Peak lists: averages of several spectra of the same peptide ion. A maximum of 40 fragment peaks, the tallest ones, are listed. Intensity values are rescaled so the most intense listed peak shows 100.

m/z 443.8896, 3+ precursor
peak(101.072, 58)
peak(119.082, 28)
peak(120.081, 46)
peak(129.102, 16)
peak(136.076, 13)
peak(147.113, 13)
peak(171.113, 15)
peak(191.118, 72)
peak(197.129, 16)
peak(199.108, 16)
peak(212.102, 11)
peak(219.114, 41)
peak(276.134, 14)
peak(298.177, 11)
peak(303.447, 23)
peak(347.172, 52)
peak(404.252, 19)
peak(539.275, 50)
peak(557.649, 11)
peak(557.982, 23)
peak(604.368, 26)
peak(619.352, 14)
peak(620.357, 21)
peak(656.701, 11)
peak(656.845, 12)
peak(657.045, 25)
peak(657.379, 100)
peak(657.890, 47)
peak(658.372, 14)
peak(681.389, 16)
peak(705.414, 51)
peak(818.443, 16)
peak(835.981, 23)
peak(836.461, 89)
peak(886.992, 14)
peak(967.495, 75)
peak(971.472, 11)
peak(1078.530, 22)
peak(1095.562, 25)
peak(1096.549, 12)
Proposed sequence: AFQM[+15.9949]MTSLGSLK
How sure: fairly high, 85%
Lower-ranked matches: AFQMM[+15.9949]TSLGSLK (very low, 15%)
Calculated monoisotopic mass: 1328.6468 Da; Share of listed intensity explained: 43%; Protein: Octaprenyl diphosphate synthase (ispB, P0AD57); Location: 119-130; Residues whose order the peaks leave open: A1-F2, S7-L8, G9-L11
Ion assignments (best match): 836.461 y8; 191.118 a2; 101.072 immonium Q; 347.172 b3; 705.414 y7; 120.081 immonium F; 219.114 b2; 604.368 y6; 404.252 y4; 818.443 y8-H2O; 129.102 y1-H2O; 147.113 y1

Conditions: Sample species: Escherichia coli. Fragmentation by HCD.